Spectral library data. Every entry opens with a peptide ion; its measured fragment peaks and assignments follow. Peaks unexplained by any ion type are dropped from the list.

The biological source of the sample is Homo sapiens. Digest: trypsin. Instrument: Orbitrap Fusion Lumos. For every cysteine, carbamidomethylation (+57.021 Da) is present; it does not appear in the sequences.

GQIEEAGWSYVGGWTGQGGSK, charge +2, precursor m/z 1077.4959
1597.740;28 = y16 / 1526.702;44 = y15 / 1469.692;24 = y14 / 1283.598;90 = y13 / 1196.570;38 = y12 / 1033.504;45 = y11 / 934.435;100 = y10 / 877.411;29 = y9 / 854.368;17 = b8-NH3 / 820.390;16 = y8 /
634.317;38 = y7 / 628.293;13 = b6 / 533.268;33 = y6 / 372.175;15 = int(IEE) / 348.187;24 = y4 / 299.172;18 = b3 / 259.093;10 = int(EE) / 186.087;42 = b2 / 169.061;14 = b2-NH3
Conf.: 0.99

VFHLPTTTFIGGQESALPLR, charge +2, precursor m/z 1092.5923
1800.987;9 = y17 / 1687.905;100 = y16 / 1670.896;6 = y16-H2O 13C / 1669.887;4 = y16-H2O / 1591.855;4 = y15 13C / 1590.839;2 = y15 / 1489.816;4 = y14 / 1388.754;5 = y13 / 1287.698;5 = y12 / 1027.554;12 = y10 /
970.540;4 = y9 / 969.527;2 = y18++ / 844.453;2 = y16++ / 656.409;5 = y6 / 497.286;24 = b4 / 469.292;11 = a4 / 398.218;5 = int(FHL) / 385.256;7 = y3 / 384.203;99 = b3 / 366.193;6 = b3-H2O /
285.134;3 = int(FH) / 251.150;10 = int(HL) / 223.155;9 = int(HL-CO) / 199.107;3 = int(PT) / 175.118;4 = y1
Conf.: 0.99

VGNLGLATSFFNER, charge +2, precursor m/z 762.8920
1254.643;15 = y11 / 1141.562;100 = y10 / 1124.554;5 = y10-H2O 13C / 1123.547;5 = y10-H2O / 1084.539;32 = y9 / 971.456;89 = y8 / 953.445;8 = y8-H2O / 900.420;51 = y7 / 799.371;30 = y6 / 712.342;15 = y5 /
608.341;6 = b7-NH3 / 565.273;8 = y4 / 537.301;6 = b6-NH3 / 441.245;4 = b5 / 424.219;7 = b5-NH3 / 418.205;4 = y3 / 401.175;4 = y3-NH3 / 384.224;7 = b4 / 356.228;16 = a4 / 342.175;4 = int(GNLG) /
304.163;4 = y2 / 285.154;9 = int(GNL) / 271.139;51 = b3 / 243.145;4 = a3 / 228.134;5 = int(NL) / 200.138;8 = int(NL-CO) / 175.118;18 = y1 / 172.070;3 = int(GN) / 171.112;3 = int(LG) / 157.096;8 = b2 /
129.101;3 = a2
Conf.: 0.99